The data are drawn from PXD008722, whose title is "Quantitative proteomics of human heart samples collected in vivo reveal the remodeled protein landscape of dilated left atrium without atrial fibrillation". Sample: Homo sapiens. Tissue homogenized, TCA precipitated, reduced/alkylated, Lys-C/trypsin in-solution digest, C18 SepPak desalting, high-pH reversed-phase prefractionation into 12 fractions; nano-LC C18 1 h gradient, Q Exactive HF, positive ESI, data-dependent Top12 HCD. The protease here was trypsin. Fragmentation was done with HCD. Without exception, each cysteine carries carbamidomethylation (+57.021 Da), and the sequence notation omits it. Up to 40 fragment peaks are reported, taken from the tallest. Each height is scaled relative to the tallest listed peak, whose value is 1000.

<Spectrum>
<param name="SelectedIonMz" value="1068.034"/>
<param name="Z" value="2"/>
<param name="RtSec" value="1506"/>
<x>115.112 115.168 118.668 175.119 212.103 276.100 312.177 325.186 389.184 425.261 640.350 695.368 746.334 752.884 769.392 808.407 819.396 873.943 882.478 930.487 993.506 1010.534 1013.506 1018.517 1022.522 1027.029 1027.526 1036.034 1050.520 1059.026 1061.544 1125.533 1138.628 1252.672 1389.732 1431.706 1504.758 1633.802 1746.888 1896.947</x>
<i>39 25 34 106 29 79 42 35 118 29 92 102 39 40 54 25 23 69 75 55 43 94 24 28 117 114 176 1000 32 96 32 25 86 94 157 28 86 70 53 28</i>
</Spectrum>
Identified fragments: 175.119 = y1 | 312.177 = y2 | 425.261 = y3 | 640.350 = y5 | 769.392 = y6 | 882.478 = y7 | 1010.534 = y8 | 1138.628 = y9 | 1252.672 = y10 | 1389.732 = y11 | 695.368 = y11(2+) | 1504.758 = y12 | 752.884 = y12(2+) | 1633.802 = y13 | 1746.888 = y14 | 873.943 = y14(2+) | 930.487 = y15(2+) | 276.100 = b2 | 389.184 = b3 | 746.334 = b6 | 1125.533 = b9 | 993.506 = y8-NH3 | 212.103 = b2-CH4SO | 325.186 = b3-CH4SO | 819.396 = b7-CH4SO | 1896.947 = b16-CH4SO | 1036.034 = prec-CH4SO(2+) | 1059.026 = prec-H2O(2+)
Sequence: M[Oxidation]QILEDHNKQLESQLHR - firm, 99%
Elemental formula: C89H147N29O30S; Calculated mass: 2134.0589 Da; Matched intensity: 81%; Cleavages seen: 14 of 16; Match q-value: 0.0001; Neutral mass: 2134.053 Da; Stretches of unproven order: M1-Q2, S13-Q14